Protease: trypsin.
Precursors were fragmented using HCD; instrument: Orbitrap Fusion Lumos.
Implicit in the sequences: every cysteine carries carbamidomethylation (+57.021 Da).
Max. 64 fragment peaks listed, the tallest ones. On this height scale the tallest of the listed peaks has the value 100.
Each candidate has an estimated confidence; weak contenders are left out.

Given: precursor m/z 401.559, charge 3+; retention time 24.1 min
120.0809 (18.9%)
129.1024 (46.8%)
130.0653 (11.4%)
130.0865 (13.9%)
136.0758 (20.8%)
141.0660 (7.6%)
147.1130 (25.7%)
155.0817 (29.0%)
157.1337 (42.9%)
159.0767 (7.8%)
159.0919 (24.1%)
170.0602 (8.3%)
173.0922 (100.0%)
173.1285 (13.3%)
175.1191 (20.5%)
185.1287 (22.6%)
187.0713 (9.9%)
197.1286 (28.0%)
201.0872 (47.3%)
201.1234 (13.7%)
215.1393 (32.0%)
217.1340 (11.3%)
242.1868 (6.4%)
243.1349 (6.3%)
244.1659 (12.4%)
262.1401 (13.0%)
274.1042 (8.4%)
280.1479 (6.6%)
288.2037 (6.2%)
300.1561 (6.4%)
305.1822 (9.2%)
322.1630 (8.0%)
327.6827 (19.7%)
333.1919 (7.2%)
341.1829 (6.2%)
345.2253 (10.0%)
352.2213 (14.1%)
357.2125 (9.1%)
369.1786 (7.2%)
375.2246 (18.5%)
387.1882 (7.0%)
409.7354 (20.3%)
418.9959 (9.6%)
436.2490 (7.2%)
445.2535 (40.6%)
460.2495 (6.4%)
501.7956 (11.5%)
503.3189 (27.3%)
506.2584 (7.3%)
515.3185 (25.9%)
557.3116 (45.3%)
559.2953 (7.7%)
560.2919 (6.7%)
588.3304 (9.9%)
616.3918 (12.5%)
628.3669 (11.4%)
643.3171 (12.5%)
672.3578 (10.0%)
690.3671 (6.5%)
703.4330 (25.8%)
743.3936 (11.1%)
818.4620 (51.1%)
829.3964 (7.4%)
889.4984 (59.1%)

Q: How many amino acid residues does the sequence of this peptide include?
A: A total of 11 residues.

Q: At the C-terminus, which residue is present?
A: Lysine (K)

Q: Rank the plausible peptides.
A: AEIADSIKLDK
Posterior probability: 99%

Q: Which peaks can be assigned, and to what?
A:
147.11,y1
262.14,y2
375.22,y3
503.32,y4
703.43,y6
352.22,y6++
818.46,y7
409.74,y7++
889.50,y8
445.25,y8++
501.80,y9++
201.09,b2
129.10,y1-H2O
130.09,y1-NH3
357.21,y3-H2O
436.25,y8-H2O++
557.31,y10-H2O++
173.09,a2
157.13,internal IA-CO
159.08,internal AD-CO
173.13,internal SI-CO
185.13,internal IA
187.07,internal AD
201.12,internal SI
215.14,internal EI-CO
242.19,internal IK
243.13,internal EI
274.10,internal ADS
300.16,internal IAD
387.19,internal IADS

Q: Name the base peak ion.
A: m/z 173.0922 represents a2, namely the first 2 residues (AE), charge 1+, minus CO.

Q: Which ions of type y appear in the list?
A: y1, y2, y3, y4, y6, y7, y8 and y9.

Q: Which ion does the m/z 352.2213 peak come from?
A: The m/z 352.2213 peak is y6++, meaning the last 6 residues (SIKLDK), charge 2+.

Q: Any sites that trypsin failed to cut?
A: n = 1; after K8.